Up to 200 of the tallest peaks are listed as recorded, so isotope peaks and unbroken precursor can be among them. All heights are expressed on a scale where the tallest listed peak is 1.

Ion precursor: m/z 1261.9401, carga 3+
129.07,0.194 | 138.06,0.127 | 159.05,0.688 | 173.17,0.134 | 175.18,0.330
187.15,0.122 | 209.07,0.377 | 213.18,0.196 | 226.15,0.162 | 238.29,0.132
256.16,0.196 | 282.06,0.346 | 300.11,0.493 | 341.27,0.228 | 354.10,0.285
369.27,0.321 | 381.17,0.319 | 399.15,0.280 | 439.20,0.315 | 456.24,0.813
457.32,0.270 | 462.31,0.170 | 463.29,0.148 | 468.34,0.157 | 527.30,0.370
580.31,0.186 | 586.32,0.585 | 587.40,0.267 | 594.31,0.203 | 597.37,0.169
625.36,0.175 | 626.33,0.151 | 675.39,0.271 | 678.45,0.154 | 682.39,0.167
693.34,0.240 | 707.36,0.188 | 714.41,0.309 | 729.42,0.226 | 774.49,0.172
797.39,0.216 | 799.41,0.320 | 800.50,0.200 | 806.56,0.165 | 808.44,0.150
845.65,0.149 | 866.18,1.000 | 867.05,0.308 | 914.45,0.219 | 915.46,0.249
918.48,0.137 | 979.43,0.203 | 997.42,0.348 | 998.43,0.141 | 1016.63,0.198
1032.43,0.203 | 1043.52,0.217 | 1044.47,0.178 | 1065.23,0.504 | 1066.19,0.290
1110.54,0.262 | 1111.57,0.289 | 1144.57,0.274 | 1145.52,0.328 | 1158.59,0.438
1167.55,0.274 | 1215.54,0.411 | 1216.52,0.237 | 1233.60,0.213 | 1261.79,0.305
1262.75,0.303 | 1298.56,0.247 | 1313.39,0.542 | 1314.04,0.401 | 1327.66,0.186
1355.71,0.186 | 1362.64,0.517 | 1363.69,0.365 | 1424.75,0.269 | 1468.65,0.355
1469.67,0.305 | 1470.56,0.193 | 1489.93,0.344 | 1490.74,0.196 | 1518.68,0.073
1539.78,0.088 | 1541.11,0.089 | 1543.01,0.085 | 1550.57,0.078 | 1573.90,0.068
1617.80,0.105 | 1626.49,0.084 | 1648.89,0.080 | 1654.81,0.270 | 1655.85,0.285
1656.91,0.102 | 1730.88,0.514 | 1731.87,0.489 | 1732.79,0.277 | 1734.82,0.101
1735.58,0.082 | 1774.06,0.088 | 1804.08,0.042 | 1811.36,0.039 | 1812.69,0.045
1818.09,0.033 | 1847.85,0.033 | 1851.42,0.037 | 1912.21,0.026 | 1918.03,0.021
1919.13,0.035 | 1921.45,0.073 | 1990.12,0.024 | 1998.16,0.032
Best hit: AHETWGDSILGMGLWPDSVPSALFATEDSHLSTVR isolated at M+1 (50%) or AHETWGDSILGMGLWPDSVPSALFATEDSHLSTVR(cit) (20%)
Neutral mass: 3782.798 Da (M+1 peak)
Identified fragments (first sequence): imm W at 159.05 | y1 at 175.18 | b2 at 209.07 | y2-H2O at 256.16 | b7++ at 399.15 | b4 at 439.20 | y4 at 462.31 | b5 at 625.36 | b13++ at 678.45 | b7 at 797.39 | y7 at 799.41 | y7 iso1 at 800.50 | y8 at 914.45 | y17++ at 915.46 | b9-H2O at 979.43 | b9 at 997.42 | b9 iso1 at 998.43 | y19++ at 1016.63 | y9 at 1043.52 | y9 iso1 at 1044.47 | y20++ at 1065.23 | b10 at 1110.54 | y10 at 1144.57 | b22-H2O++ at 1145.52 | b11 at 1167.55 | y11 at 1215.54 | y11 iso1 at 1216.52 | b12 at 1298.56 | b13 at 1355.71 | y12 at 1362.64 | y12 iso1 at 1363.69 | b14 at 1468.65 | b14 iso1 at 1469.67 | b15 at 1654.81 | b15 iso1 at 1655.85 | y16 at 1730.88 | y16 iso1 at 1731.87

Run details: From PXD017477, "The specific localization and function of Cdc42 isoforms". The sample originates from Homo sapiens. Conditions of this sample: strain: HEK; material: cell lysate; extract: GFP-Trap immunoprecipitation, on-bead trypsin/LysC digest; time: 2 days after transfection. Protease: trypsin. Which instrument and fragmentation? Orbitrap Fusion and HCD. MS2 resolution: low (0.5 m/z tolerance).